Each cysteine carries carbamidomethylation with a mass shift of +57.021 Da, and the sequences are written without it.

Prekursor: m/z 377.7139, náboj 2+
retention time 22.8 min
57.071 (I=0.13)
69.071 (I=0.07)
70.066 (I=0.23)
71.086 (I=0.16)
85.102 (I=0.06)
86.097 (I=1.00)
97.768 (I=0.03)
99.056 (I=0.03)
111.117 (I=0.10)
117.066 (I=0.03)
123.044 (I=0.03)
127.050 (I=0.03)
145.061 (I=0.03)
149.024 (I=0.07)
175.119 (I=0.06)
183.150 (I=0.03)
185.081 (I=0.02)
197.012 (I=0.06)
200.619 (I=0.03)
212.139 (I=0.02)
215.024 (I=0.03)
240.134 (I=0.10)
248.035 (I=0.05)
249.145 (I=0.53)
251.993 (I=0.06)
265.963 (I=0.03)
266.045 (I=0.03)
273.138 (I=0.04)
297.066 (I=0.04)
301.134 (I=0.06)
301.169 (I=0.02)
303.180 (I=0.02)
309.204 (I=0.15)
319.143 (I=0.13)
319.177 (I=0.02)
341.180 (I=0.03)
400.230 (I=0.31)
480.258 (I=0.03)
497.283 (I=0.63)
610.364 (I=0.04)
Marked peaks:
L/I immonium 86.097
y4 497.283
y4++ 249.145
y3 400.230
P immonium 70.066
b3-H2O 240.134
y1 175.119
y5 610.364
b2 145.061
y4-NH3 480.258
b2-H2O 127.050
a2 117.066
y2 303.180
Candidate: GSLPPQR
Estimated confidence: confident
Not ruled out: n/a
Monoisotopic mass: 753.4133 Da; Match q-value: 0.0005; From protein: Ataxin-2-like protein (Atxn2l, Q7TQH0); Protein positions: 752-758; Taxon: Mus musculus; Neutral mass: 753.413 Da

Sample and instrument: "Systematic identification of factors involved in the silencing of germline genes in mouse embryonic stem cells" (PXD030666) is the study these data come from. Taxonomy: Mus musculus. Sample details: material: embryonic stem cells; genotype: Usp7 knockout; treatment: anti-USP7 immunoprecipitation; extract: USP7 immunoprecipitate. The sample was digested using trypsin. Acquired on Q Exactive Plus.